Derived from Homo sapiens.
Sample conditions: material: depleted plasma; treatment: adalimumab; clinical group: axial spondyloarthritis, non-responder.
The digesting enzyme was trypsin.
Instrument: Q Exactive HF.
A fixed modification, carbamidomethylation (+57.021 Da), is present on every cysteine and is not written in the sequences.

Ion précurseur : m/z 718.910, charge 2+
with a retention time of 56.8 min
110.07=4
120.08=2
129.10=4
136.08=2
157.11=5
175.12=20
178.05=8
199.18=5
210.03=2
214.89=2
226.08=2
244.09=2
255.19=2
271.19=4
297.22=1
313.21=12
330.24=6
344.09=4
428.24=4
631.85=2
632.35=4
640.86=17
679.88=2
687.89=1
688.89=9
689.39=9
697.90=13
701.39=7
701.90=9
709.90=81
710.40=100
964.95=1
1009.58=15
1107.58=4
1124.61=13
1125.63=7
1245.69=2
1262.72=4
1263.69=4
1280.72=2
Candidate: RRDGYLFQLLR
Match confidence: strong, 90%
Close rivals: none found
Modified residues: none | Elemental formula: C65H105N21O16 | Protein: Histidine-rich glycoprotein (HRG, P04196) | Protein positions: 42-52 | Protein's organism: Homo sapiens | Order not shown by the fragments: G4-L10
Peak labels:
110.07=4 = n/a
120.08=2 = imm F
129.10=4 = n/a
136.08=2 = imm Y
157.11=5 = y1-H2O
175.12=20 = y1
178.05=8 = n/a
199.18=5 = n/a
210.03=2 = n/a
214.89=2 = n/a
226.08=2 = n/a
244.09=2 = n/a
255.19=2 = n/a
271.19=4 = n/a
297.22=1 = n/a
313.21=12 = b2
330.24=6 = n/a
344.09=4 = n/a
428.24=4 = b3
631.85=2 = b10++
632.35=4 = y10-NH3++
640.86=17 = y10++
679.88=2 = n/a
687.89=1 = n/a
688.89=9 = n/a
689.39=9 = n/a
697.90=13 = n/a
701.39=7 = n/a
701.90=9 = n/a
709.90=81 = p-H2O++
710.40=100 = p-NH3++
964.95=1 = n/a
1009.58=15 = y8
1107.58=4 = y9-NH3
1124.61=13 = y9
1125.63=7 = n/a
1245.69=2 = b10-NH3
1262.72=4 = b10
1263.69=4 = y10-NH3
1280.72=2 = y10